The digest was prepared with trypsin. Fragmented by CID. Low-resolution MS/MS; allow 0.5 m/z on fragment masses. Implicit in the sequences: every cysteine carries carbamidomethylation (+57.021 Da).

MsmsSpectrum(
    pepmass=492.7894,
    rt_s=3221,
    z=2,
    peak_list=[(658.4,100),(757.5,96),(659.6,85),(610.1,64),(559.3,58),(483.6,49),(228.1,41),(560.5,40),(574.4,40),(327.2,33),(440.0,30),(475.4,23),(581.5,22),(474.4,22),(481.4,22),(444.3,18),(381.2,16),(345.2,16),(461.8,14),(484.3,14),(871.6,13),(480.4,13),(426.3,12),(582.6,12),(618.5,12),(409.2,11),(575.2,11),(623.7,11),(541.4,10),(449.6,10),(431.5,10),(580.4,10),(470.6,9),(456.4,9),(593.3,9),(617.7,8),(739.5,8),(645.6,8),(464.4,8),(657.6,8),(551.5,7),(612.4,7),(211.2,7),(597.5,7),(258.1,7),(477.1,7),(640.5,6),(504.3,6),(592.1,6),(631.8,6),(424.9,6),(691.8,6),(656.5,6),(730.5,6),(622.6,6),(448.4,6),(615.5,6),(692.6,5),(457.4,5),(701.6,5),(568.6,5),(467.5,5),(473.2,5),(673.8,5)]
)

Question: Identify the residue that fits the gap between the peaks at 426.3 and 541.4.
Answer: Observed 115.1, residue mass 115.0, matched to aspartate (D).

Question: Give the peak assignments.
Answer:
- b2-NH3, 211.2
- b2, 228.1
- b3, 327.2
- y3, 345.2
- b4-NH3, 409.2
- b4, 426.3
- y4, 444.3
- precursor-H2O^2, 483.6
- b5, 541.4
- y5, 559.3
- y6, 658.4
- y7-H2O, 739.5
- y7, 757.5
- y8, 871.6

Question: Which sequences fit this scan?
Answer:
  INVVDVPTK (99%)